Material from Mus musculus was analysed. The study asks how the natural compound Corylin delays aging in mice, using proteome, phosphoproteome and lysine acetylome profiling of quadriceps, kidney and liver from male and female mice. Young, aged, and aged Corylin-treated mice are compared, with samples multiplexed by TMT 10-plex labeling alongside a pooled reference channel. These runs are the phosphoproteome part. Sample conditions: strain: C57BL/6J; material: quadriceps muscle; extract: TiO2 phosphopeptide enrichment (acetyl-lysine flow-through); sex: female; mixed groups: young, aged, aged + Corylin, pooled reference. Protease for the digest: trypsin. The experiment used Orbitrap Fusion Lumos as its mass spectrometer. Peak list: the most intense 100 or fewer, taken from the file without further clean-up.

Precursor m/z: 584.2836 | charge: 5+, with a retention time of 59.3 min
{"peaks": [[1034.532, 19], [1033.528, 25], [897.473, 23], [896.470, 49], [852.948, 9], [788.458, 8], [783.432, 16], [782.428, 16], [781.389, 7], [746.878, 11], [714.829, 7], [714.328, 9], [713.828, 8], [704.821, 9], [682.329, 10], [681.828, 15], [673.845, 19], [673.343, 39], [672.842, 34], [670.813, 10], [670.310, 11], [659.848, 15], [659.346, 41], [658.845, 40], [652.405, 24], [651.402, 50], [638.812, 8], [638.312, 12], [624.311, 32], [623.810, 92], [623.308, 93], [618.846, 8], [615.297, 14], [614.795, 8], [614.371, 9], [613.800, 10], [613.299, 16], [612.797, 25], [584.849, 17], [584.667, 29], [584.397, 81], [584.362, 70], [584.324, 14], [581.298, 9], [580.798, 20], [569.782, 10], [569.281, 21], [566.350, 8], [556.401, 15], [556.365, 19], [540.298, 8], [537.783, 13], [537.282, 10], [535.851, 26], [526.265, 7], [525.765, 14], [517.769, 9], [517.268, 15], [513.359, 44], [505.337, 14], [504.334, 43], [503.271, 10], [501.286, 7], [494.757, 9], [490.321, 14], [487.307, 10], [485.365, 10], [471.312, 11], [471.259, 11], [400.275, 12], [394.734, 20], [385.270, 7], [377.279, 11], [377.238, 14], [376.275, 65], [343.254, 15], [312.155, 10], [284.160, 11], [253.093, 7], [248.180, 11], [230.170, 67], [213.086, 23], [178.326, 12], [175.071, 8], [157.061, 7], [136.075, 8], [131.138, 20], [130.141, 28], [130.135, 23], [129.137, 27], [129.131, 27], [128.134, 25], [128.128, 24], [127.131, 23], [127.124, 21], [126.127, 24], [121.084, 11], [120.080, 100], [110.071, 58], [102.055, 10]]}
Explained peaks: y_1 +K[+229.1629] = 376.275, y_2 +Q = 504.334, y_3 +F = 651.402, y_4 +H = 788.458, y_4++ = 394.734, y_6++ +M[+15.9949]D = 525.765, y_7++ +S = 569.281, y_8++ +S = 612.797, y_9++ +D = 670.310, y_10++ +S = 713.828, b_1 +[+229.1629]-F = 377.238, b_2 +I = 490.321, b_4 +YE = 782.428, b_5 +N = 896.470, b_6 +H = 1033.528, b_6++ = 517.268, b_8++ +PD = 623.308, b_9++ +V = 672.842, y_2-NH3 = 487.307, y_7-CH4SO++ = 537.282, y_8-CH4SO++ = 580.798, y_9-CH4SO++ = 638.312, y_10-CH4SO++ = 681.828, y_10-H2O++ = 704.821, b_8-NH3++ = 614.795, SS-H2O internal = 157.061, SS internal = 175.071, PD internal = 213.086, DH internal = 253.093, PDV internal = 312.155, Imm-E = 102.055, Imm-H = 110.071, Imm-F = 120.080, Imm-Y = 136.075, intact tag = 230.170, reporter = 126.127, reporter = 127.124, reporter = 127.131, reporter = 128.128, reporter = 128.134, reporter = 129.131, reporter = 129.137, reporter = 130.135, reporter = 130.141, reporter = 131.138, Imm-F M+1 = 121.084, y_1 M+1 = 377.279, y_2 M+1 = 505.337, b_6++ M+1 = 517.769, y_6++ M+1 = 526.265, y_7-CH4SO++ M+1 = 537.783, y_7++ M+1 = 569.782, y_8-CH4SO++ M+1 = 581.298, y_8++ M+1 = 613.299, y_8++ M+2 = 613.800, b_8++ M+1 = 623.810, b_8++ M+2 = 624.311, y_9-CH4SO++ M+1 = 638.812, y_3 M+1 = 652.405, y_9++ M+1 = 670.813, b_9++ M+1 = 673.343, b_9++ M+2 = 673.845, y_10-CH4SO++ M+1 = 682.329, y_10++ M+1 = 714.328, y_10++ M+2 = 714.829, b_4 M+1 = 783.432, b_5 M+1 = 897.473, b_6 M+1 = 1034.532
Candidates, best first:
1) [+229.1629]-FIYENHPDVFSDSSM[+15.9949]DHFQK[+229.1629] - 99%
Chemical formula: C126[13C]8H191N29[15N]2O40S
Precursor error: +0.7 ppm
Explained intensity: 72%
Cleavages seen: 16 of 19
Protein's organism: Mus musculus
Measured neutral mass: 2916.382 Da
Order not shown by the fragments: Y3-E4, P7-D8, M15-D16